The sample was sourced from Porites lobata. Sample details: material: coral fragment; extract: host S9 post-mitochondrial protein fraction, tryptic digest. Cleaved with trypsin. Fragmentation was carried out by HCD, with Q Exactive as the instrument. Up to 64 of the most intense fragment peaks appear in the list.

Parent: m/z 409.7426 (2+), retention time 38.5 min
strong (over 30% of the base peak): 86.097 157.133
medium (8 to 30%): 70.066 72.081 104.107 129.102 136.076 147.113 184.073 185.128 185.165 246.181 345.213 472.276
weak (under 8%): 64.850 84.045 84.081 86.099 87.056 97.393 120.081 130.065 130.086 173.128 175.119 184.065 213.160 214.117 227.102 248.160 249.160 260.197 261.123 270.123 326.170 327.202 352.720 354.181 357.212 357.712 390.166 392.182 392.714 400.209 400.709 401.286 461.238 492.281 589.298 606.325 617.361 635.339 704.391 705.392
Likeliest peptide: IVNFPTK - near certain
Mods: none
Molecular formula: C39H63N9O10
Calculated mass: 817.4698 Da
Mass error: +1.0 ppm
Cleavages seen: 6 of 6
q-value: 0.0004
Precursor neutral mass: 817.471 Da
Residues the ladder does not order: none
Matched peaks: 147.113 y1 +K, 248.160 y2 +T, 345.213 y3 +P, 492.281 y4 +F, 606.325 y5 +N, 705.392 y6 +V, 213.160 b2 +IV, 327.202 b3 +N, 129.102 y1-H2O, 130.086 y1-NH3, 589.298 y5-NH3, 185.165 a2, 214.117 int. VN, 70.066 immonium P, 72.081 immonium V, 84.081 immonium K-NH3, 86.097 immonium L/I, 87.056 immonium N, 120.081 immonium F